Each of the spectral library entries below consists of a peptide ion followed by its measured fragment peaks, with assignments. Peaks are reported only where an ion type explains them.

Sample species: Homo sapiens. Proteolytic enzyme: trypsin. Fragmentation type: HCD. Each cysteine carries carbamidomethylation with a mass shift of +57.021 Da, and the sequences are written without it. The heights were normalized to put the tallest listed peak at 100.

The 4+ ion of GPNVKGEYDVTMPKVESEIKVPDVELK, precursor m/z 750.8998
242.186 12 y2-H2O
260.197 32 y2
269.125 15 b3
277.155 10 b6++
312.155 10 int(VPD)
340.199 22 a4
350.698 7 y6++
368.192 15 b4
389.239 6 y3
441.198 20 int(PDVE)
488.310 19 y4
554.282 12 int(PDVEL)
670.343 19 int(PKVESE)
682.358 9 b7
700.390 100 y6
746.407 8 precursor-H2O++++
799.457 31 y7
855.490 20 y15++
927.562 15 y8
960.444 25 b9
1037.523 7 b19++
1038.020 11 b19++ isotope
1059.520 21 b10
1142.563 8 b11-H2O
1160.567 13 b11
1291.607 21 b12
Certainty: 99%

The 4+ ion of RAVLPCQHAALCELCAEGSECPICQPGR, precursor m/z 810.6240
232.074 5 int(CA)
232.140 4 y2
258.109 4 int(AEG)
289.096 5 int(CQ)
290.080 8 int(CE)
312.165 6 y3-NH3
327.214 5 b3
329.193 57 y3
361.118 8 int(CAE)
371.174 8 int(LPC)
403.163 5 int(LCE)
414.212 9 y7++
440.226 4 y4-NH3
440.298 22 b4
457.252 17 y4
494.230 7 y8++
499.235 4 int(LPCQ)
517.268 4 b9++
552.790 10 b10++
609.335 10 b11++
617.284 36 y5
689.348 8 b12++
730.371 10 y6
753.869 31 b13++
801.894 5 b14-NH3++
825.442 6 b7
827.420 100 y7
890.431 11 b15++
925.936 5 b16++
962.507 7 b8
987.452 37 y8
990.472 8 b17++
1033.537 9 b9
1104.582 7 b10
1116.484 11 y9
1118.518 5 b20-NH3++
1203.529 7 y10
1217.662 8 b11
1260.551 17 y11
1389.599 6 y12
Certainty: 99%

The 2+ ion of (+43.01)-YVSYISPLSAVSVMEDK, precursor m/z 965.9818
136.076 17 imm. Y
147.113 4 y1
179.082 14 a1
183.149 6 int(PL-CO)
201.124 6 int(IS)
207.076 39 b1
211.145 6 int(PL)
262.139 4 y2
306.146 30 b2
373.170 4 y3-H2O
375.166 86 b3-H2O
391.184 5 y3
393.177 23 b3
468.284 7 int(PLSAV)
522.221 23 y4
538.231 62 b4-H2O
556.243 15 b4
669.324 6 b5
708.320 27 y6
807.398 15 y7
878.425 8 y8
1157.580 6 y11-H2O
1175.604 78 y11
1262.631 100 y12
1375.714 36 y13
1625.827 8 y15
Certainty: 99%